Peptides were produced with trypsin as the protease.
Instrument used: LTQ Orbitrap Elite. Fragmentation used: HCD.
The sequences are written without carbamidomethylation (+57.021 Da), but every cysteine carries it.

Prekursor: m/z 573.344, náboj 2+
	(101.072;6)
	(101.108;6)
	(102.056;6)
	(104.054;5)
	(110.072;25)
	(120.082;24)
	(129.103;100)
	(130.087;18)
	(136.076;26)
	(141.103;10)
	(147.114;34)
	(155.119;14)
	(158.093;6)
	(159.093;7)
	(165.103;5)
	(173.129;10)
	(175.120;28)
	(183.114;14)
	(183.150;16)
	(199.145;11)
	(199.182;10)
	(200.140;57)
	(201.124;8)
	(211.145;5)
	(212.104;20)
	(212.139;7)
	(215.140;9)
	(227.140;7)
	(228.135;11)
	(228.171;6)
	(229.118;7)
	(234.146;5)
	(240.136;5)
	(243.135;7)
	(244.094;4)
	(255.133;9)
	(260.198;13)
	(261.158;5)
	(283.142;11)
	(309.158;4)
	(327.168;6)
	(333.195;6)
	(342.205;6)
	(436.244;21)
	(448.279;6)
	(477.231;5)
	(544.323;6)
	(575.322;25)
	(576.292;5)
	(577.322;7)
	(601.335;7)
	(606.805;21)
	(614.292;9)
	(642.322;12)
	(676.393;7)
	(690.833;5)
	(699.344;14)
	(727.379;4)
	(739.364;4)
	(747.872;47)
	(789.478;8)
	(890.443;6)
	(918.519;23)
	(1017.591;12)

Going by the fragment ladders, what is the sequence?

For the precursor at m/z 573.344 in charge state 2+, the neutral mass is 1144.673 Da.

From the C-terminus, the y series, with water plus one proton (19.018) as its origin:
y1 147.114: +128.096 = K
y2 260.198: +113.084 = L/I
y4 448.279: +188.081 = a gap that could be G + M, or S + T
y5 577.322: +129.043 = E
y6 676.393: +99.071 = V
y7 789.478: +113.085 = L/I
y8 918.519: +129.041 = E
y9 1017.591: +99.072 = V
The whole peptide (MH+) lies 128.09 above the last y ion, matching K

The steps fix KVELVE(188.081 Da)LK, where a mass stands for residues that they leave open. L is written for L/I.

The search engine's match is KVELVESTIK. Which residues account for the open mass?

- ST: calculated 188.080, observed 188.081
The peptide's calculated mass is 1144.670 Da.

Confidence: 0.99
Fragment annotation: y_1 at 147.114, y_2 at 260.198, y_4 at 448.279, y_5 at 577.322, y_6 at 676.393, y_7 at 789.478, y_8 at 918.519, y_9 at 1017.591, b_2 at 228.171, y_1-H2O at 129.103, y_1-NH3 at 130.087, b_2-NH3 at 211.145, a_1 at 101.108, imm. E at 102.056